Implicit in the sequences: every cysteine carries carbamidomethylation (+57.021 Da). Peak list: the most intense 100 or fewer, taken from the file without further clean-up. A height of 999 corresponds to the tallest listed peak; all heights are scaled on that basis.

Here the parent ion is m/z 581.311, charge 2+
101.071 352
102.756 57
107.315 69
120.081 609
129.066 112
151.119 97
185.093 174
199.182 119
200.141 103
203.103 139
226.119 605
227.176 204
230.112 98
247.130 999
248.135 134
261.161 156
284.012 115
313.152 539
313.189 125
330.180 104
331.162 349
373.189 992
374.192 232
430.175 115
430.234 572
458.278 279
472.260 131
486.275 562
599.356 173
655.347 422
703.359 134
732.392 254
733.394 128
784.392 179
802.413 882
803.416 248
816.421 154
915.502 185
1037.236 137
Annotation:
y2	247.130
y6	732.392
b2	203.103
b3	331.162
b4	430.234
b6	655.347
b7	802.413
b8	915.502
b2-H2O	185.093
b3-H2O	313.152
b7-H2O	784.392
internal-IL-CO	199.182
internal-PQ	226.119
internal-IL	227.176
internal-TQ	230.112
internal-FI	261.161
internal-PQF	373.189
internal-VPQF	472.260
internal-PQFI	486.275
internal-PQFIL	599.356
imm(Q)	101.071
imm(F)	120.081
y2 13C	248.135
internal-PQF 13C	374.192
y6 13C	733.394
b7 13C	803.416
Putative peptide: TTQVPQFILD (confidence 0.99)
PTMs: none; Molecular formula: C53H84N12O17; Explained intensity: 86%; Cleavages seen: 6 of 9; Protein: ATP-dependent RNA helicase A (DHX9, Q08211); Precursor neutral mass: 1160.607 Da; Peptide ends: one end was not made by the enzyme

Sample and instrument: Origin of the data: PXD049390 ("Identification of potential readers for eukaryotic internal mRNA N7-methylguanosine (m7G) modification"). The specimen is from Homo sapiens. Experimental condition: strain: HepG2; material: cell lysate; extract: biotinylated RNA probe streptavidin pull-down; fraction: gel band 03. The protease used was trypsin. Spectrometer: Orbitrap Fusion Lumos.